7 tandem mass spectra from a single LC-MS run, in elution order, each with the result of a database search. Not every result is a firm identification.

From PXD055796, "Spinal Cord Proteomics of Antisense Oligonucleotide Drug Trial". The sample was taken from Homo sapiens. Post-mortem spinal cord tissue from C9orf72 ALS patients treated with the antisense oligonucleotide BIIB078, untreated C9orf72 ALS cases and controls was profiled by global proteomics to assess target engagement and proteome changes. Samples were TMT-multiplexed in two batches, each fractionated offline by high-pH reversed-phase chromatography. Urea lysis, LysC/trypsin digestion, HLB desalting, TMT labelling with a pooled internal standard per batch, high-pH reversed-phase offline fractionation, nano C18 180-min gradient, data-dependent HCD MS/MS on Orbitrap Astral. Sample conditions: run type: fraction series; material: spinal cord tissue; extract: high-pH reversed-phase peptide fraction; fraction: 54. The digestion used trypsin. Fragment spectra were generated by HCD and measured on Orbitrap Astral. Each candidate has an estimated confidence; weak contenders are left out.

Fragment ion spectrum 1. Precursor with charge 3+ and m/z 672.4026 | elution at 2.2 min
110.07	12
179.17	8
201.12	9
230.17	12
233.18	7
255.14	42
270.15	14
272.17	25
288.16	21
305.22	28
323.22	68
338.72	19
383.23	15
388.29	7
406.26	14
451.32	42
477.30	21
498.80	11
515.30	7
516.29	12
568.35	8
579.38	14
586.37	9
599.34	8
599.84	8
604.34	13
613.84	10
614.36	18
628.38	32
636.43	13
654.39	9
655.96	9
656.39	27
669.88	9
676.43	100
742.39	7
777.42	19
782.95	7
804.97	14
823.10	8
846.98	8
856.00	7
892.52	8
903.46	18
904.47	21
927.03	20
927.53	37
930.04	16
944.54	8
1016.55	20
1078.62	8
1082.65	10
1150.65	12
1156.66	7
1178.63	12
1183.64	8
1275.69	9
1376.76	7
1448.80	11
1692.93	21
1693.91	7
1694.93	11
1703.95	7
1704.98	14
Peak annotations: 451.32 is y1; 579.38 is y2; 676.43 is y3; 338.72 is y3(2+); 406.26 is b1; 782.95 is b9(2+); 305.22 is whole tag
Ranking:
- [TMTpro]-TEEVSGK[TMTpro]PQK[TMTpro] [very weak, 35%]

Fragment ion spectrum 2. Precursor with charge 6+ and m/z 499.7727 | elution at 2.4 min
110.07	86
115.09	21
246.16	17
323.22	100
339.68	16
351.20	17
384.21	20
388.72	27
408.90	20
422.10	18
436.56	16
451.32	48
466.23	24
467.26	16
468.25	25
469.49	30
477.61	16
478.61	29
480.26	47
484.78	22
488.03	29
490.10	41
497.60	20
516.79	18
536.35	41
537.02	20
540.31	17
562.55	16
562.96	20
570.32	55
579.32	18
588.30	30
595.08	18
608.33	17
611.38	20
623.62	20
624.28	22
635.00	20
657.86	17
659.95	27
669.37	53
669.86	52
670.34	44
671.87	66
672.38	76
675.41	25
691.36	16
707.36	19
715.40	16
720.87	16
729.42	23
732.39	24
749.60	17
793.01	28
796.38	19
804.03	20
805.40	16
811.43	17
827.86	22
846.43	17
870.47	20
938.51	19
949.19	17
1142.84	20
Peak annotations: -
Ranking: no reliable match

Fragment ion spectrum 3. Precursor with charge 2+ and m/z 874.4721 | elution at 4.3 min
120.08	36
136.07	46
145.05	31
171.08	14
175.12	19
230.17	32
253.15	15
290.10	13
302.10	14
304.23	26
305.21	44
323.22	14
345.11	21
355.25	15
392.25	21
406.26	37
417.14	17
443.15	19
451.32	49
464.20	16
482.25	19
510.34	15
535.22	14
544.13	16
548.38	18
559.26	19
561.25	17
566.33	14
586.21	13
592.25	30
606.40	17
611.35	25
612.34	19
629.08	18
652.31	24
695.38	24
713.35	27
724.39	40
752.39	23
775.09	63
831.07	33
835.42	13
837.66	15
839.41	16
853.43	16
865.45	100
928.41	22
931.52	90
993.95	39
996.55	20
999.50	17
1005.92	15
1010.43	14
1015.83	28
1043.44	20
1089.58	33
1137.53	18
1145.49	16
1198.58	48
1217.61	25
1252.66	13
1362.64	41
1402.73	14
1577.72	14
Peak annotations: -
Ranking: no reliable match

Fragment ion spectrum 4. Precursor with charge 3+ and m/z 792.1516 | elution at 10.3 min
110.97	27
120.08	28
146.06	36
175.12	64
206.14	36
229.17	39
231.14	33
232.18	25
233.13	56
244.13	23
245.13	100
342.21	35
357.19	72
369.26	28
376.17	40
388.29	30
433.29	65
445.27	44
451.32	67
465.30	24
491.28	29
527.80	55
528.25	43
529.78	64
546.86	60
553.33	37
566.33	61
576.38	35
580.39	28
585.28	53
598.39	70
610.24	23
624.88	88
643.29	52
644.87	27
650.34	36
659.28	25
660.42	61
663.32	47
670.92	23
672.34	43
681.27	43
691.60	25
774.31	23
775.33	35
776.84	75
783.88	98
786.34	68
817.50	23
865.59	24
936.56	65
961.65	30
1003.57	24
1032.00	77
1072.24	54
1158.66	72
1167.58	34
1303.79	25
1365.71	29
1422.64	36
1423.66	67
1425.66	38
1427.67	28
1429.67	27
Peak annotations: 451.32 is y1; 598.39 is y2; 369.26 is b1(2+); 865.59 is b2; 433.29 is b2(2+); 546.86 is b4(2+); 660.42 is b6(2+); 961.65 is b3-NH3; 120.08 is imm F
Ranking:
- [TMTpro]-K[TMTpro]QININNPFVFK[TMTpro] [weak, 60%]

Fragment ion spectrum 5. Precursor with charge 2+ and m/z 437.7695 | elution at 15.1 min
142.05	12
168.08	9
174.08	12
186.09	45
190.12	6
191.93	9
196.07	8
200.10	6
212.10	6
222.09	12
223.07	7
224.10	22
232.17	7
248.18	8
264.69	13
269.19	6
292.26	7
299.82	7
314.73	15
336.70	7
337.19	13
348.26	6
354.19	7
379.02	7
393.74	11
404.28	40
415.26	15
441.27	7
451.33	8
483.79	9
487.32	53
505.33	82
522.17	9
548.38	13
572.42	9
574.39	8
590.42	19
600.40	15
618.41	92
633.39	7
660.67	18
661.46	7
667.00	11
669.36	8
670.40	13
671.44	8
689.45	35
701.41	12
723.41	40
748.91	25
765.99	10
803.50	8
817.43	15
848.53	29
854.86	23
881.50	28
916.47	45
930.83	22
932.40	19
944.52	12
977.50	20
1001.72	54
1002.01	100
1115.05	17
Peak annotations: -
Ranking: no confident match

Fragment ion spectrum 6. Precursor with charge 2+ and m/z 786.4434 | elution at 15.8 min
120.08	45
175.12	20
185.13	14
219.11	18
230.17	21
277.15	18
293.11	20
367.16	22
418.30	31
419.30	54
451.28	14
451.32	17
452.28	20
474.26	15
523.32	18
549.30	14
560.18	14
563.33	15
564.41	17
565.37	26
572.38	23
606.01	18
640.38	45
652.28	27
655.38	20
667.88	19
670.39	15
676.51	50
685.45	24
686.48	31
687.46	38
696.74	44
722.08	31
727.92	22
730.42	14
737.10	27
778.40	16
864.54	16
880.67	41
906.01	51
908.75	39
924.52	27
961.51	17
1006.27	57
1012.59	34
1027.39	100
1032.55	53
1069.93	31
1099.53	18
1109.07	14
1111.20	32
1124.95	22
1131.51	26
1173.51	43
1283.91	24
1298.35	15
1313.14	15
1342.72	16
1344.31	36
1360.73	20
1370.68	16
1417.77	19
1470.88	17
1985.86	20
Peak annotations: 175.12 is y1; 549.30 is y5; 452.28 is b1; 565.37 is b2; 924.52 is b5; 120.08 is imm F
Ranking:
- [TMTpro]-FIMDLVSSLSR [weak, 60%]

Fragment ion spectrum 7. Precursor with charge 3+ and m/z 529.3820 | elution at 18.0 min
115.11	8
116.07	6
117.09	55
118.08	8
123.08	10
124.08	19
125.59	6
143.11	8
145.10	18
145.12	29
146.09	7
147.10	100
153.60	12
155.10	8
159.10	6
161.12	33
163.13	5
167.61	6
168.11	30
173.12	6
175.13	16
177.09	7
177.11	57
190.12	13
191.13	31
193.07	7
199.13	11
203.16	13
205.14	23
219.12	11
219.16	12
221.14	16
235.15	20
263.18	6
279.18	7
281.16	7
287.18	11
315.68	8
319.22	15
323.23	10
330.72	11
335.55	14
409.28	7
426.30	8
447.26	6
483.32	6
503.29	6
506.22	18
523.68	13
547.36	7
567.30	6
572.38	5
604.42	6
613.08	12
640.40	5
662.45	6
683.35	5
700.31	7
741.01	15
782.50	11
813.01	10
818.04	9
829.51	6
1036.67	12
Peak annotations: -
Ranking: unidentified